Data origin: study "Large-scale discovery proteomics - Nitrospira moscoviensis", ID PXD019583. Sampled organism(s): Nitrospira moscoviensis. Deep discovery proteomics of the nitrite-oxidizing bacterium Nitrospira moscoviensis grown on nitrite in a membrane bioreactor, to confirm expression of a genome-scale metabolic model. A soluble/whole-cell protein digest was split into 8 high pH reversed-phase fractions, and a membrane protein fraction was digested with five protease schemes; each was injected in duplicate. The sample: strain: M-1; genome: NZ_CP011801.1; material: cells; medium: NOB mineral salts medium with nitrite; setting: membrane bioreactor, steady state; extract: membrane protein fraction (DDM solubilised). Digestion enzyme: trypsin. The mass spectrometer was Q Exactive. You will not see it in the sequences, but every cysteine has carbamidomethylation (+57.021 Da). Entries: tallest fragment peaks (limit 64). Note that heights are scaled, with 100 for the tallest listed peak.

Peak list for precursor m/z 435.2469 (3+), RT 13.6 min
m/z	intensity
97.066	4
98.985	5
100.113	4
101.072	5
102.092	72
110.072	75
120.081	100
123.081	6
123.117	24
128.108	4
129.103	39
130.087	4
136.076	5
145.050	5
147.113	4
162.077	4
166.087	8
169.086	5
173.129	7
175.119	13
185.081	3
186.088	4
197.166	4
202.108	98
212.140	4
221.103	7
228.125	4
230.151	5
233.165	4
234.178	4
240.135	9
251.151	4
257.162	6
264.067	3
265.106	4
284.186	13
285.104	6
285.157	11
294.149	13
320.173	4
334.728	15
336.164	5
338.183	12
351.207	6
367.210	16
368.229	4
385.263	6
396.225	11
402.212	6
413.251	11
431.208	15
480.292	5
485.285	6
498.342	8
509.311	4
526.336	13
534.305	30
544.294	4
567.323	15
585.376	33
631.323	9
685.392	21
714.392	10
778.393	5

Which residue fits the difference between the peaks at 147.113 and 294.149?
The peaks are 147.036 apart, matching methionine (M) with oxidation with residue mass 147.035.

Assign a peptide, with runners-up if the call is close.
KQGVLFSLHM[Oxidation]K
Conf.: secure
Close rivals: nothing close

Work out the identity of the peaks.
101.072: immonium Q | 110.072: immonium H | 120.081: immonium F | 129.103: y1-H2O | 130.087: y1-NH3 | 147.113: y1 | 230.151: y2-CH4SO | 240.135: b2-NH3 | 257.162: b2 | 285.157: int. QGV | 294.149: y2 | 320.173: int. SLH-H2O | 338.183: int. SLH | 367.210: y3-CH4SO | 396.225: b4-NH3 | 413.251: b4 | 431.208: y3 | 480.292: y4-CH4SO | 498.342: a5 | 509.311: b5-NH3 | 526.336: b5 | 544.294: y4 | 567.323: y5-CH4SO | 631.323: y5 | 714.392: y6-CH4SO | 778.393: y6